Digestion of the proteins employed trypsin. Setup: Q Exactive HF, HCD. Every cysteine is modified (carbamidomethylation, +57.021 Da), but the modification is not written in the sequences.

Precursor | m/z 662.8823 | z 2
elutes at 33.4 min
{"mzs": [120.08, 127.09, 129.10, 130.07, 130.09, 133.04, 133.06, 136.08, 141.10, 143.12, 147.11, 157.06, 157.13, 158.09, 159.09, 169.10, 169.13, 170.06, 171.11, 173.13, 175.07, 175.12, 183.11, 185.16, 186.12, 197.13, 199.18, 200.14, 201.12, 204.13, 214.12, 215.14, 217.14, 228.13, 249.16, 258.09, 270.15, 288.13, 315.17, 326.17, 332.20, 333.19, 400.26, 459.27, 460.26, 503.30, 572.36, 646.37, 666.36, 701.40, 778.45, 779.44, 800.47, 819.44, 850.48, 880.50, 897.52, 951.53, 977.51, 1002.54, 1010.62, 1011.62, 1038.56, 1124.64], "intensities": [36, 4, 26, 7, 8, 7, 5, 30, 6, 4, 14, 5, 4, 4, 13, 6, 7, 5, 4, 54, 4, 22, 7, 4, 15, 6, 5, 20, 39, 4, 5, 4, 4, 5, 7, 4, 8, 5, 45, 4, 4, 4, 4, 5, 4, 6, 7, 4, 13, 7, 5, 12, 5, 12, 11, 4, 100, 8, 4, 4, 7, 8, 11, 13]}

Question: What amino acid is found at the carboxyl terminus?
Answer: Arginine, written R.

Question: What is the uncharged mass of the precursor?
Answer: Multiplying (m/z − 1.00728) by 2 gives a neutral mass of 1323.750 Da.

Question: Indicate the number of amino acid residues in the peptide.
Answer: 13 amino acid residues.

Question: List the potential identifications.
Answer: TVNIPVELGGGIR, probability 0.99

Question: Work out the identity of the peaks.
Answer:
| m/z | ion |
|---|---|
| 175.12 | y1 |
| 459.27 | y5 |
| 572.36 | y6 |
| 701.40 | y7 |
| 800.47 | y8 |
| 897.52 | y9 |
| 1124.64 | y11 |
| 201.12 | b2 |
| 315.17 | b3 |
| 158.09 | y1-NH3 |
| 880.50 | y9-NH3 |
| 183.11 | b2-H2O |
| 173.13 | a2 |
| 143.12 | int(LG-CO) |
| 169.13 | int(PV-CO) |
| 171.11 | int(LG) |
| 186.12 | int(VN-CO) |
| 197.13 | int(PV) |
| 200.14 | int(NI-CO) |
| 214.12 | int(VN) |
| 228.13 | int(NI) |
| 326.17 | int(PVE) |

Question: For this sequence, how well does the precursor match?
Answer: Compared with the calculated m/z (662.8828), the error amounts to -0.8 ppm.

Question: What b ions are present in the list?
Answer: b2 and b3.

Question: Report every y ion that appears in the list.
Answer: y1, y5, y6, y7, y8, y9 and y11.